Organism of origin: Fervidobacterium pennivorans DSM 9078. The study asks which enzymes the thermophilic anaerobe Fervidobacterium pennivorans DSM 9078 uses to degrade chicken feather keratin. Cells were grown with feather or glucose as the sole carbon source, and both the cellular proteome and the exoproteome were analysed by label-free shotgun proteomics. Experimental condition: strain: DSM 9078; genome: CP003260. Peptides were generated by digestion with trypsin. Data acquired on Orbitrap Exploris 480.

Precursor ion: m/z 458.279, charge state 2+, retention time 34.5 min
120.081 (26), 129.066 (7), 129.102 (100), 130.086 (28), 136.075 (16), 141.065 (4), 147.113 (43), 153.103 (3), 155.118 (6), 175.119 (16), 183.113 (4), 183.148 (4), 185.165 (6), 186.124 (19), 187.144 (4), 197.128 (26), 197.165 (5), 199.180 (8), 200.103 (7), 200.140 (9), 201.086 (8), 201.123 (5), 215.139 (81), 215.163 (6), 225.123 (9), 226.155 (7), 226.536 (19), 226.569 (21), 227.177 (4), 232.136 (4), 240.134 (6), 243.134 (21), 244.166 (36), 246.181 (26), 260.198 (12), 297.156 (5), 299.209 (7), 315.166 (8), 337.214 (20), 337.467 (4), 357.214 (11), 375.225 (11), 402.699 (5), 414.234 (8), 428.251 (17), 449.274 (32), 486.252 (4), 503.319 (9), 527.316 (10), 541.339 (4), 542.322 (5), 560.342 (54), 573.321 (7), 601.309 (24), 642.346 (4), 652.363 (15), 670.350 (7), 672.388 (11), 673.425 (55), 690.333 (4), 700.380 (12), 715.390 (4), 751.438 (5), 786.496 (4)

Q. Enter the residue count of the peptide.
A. It has 8 residues.

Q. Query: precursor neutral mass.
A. Neutral mass: 914.543 Da; formula: (m/z − 1.00728) × 2.

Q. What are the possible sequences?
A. ELLGKEVK - secure, 99%

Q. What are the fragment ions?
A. y1+ at 147.113 | y2+ at 246.181 | y3+ at 375.225 | y4+ at 503.319 | y5+ at 560.342 | y6+ at 673.425 | y6++ at 337.214 | b2+ at 243.134 | b5+ at 541.339 | y1-H2O+ at 129.102 | y1-NH3+ at 130.086 | y3-H2O+ at 357.214 | b2-H2O+ at 225.123 | b6-H2O+ at 652.363 | b7-H2O+ at 751.438 | a2+ at 215.139 | parent-H2O++ at 449.274 | int GK at 186.124 | int LL-CO at 199.180 | int LL at 227.177 | int GKE-H2O at 297.156 | int LGK at 299.209 | int GKE at 315.166 | int GKEV at 414.234 | int LGKE at 428.251

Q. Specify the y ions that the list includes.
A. y1, y2, y3, y4, y5 and y6.